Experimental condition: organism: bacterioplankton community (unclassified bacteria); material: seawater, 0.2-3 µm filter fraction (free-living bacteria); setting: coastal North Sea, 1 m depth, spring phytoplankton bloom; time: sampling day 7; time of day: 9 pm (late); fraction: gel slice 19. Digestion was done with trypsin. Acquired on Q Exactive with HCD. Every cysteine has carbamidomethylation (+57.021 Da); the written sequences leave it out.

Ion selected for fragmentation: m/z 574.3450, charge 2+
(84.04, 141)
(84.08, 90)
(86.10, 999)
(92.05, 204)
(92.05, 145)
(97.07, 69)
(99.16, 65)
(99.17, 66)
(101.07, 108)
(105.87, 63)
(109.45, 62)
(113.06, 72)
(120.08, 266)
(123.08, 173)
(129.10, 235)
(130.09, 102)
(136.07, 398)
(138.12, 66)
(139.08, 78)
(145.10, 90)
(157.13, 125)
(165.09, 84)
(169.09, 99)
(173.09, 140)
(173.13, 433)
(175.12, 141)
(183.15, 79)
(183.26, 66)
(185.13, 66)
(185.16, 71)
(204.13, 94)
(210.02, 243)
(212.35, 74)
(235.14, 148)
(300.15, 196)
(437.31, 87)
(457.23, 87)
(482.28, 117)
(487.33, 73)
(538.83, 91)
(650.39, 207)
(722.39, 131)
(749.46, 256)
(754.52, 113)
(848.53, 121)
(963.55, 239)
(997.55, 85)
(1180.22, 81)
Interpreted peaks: 175.12 y1 | 487.33 y4 | 650.39 y5 | 749.46 y6 | 848.53 y7 | 963.55 y8 | 482.28 y8²⁺ | 538.83 y9²⁺ | 185.13 b2 | 300.15 b3 | 157.13 a2 | 84.08 immonium K-NH3 | 86.10 immonium L/I | 136.07 immonium Y
Proposed peptide: ALDVVYALKR - 0.99
Modifications: none
Chemical formula: C53H90N14O14
Precursor error: -0.6 ppm
Intensity explained: 43%
Backbone bonds with an ion: 7 of 9
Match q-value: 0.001
Observed mass: 1146.675 Da
Cleavage: one end was not made by the enzyme